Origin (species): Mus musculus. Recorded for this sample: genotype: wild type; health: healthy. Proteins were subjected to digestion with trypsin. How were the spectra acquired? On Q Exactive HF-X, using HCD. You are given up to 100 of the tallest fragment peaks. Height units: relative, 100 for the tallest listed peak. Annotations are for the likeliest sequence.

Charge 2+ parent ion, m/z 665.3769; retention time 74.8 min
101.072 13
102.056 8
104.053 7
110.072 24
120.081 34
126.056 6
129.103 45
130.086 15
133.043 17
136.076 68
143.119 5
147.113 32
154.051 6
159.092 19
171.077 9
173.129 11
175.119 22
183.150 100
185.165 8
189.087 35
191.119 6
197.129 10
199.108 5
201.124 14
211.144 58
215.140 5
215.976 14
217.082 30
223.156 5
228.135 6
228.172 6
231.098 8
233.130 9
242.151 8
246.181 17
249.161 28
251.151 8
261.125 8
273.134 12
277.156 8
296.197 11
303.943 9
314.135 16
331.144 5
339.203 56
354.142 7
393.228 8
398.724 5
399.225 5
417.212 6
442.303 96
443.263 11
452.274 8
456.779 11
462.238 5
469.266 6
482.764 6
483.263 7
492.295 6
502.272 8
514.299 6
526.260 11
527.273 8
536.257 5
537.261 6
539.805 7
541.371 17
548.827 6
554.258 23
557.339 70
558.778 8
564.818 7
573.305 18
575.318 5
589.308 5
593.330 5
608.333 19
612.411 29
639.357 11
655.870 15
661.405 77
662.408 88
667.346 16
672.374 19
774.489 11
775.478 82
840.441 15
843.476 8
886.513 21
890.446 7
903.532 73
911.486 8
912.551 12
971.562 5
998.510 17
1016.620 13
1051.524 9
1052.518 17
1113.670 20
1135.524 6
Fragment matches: 101.072 = immonium Q, 102.056 = immonium E, 129.103 = y1-H2O, 130.086 = y1-NH3, 136.076 = immonium Y, 147.113 = y1, 189.087 = a2, 217.082 = b2, 228.172 = y2-H2O, 246.181 = y2, 296.197 = int VPV, 314.135 = b3, 339.203 = int PIQ, 442.303 = y4, 452.274 = y8 2+, 462.238 = int QYAV, 541.371 = y5, 548.827 = y10-NH3 2+, 557.339 = y10 2+, 573.305 = int PIQYA, 612.411 = y6, 672.374 = int PIQYAV, 775.478 = y7, 886.513 = y8-NH3, 903.532 = y8, 1016.620 = y9, 1113.670 = y10
Peptide matches:
  SEPIQYAVPVVK (99%)
PTMs: none | Elemental formula: C62H100N14O18 | Theoretical neutral mass: 1328.7340 Da | Mass error: +3.9 ppm | Bond coverage: 9 of 11 | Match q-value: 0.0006 | Protein: Unconventional myosin-Ic (Myo1c, Q9WTI7) | Protein positions: 916-927 | Taxon: Mus musculus | Specificity: one end was not made by the enzyme